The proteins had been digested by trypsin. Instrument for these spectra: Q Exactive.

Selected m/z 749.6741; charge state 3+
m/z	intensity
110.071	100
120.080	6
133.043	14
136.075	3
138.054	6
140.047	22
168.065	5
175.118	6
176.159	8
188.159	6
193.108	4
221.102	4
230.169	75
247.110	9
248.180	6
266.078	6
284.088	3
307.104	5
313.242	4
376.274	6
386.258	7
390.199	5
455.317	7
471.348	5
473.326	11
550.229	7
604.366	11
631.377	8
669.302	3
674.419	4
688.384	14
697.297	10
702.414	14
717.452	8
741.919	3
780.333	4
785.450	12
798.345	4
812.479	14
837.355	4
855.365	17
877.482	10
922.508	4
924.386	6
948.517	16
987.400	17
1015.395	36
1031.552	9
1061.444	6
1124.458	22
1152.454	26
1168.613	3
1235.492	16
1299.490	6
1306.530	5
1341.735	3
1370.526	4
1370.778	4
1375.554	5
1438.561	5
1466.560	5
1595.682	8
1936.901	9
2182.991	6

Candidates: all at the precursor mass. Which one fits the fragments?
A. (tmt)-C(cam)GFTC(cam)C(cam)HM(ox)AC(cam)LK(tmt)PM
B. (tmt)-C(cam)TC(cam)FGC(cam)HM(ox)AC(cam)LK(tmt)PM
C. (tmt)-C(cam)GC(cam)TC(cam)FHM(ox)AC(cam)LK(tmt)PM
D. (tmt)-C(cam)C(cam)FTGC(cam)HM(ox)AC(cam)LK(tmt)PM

Answer: D
Compare the matched b and y ions: 11 for A, 12 for B, 10 for C and 14 for D.

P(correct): 0.95
Marked peaks:
247.110	y2
604.366	y3
717.452	y4
877.482	y5
948.517	y6
390.199	b1
550.229	b2
697.297	b3
798.345	b4
855.365	b5
1015.395	b6
1152.454	b7
1299.490	b8
1370.526	b9
1031.552	y7-CH4SO
1168.613	y8-CH4SO
780.333	b4-H2O
837.355	b5-H2O
1235.492	b8-CH4SO
1306.530	b9-CH4SO
1466.560	b10-CH4SO
1936.901	b12-CH4SO
669.302	a3
987.400	a6
1124.458	a7
455.317	internal-K(tmt)P
471.348	internal-LK(tmt)
631.377	internal-C(cam)LK(tmt)
702.414	internal-AC(cam)LK(tmt)
110.071	imm H
120.080	imm F
133.043	imm C(cam)
230.169	intact tag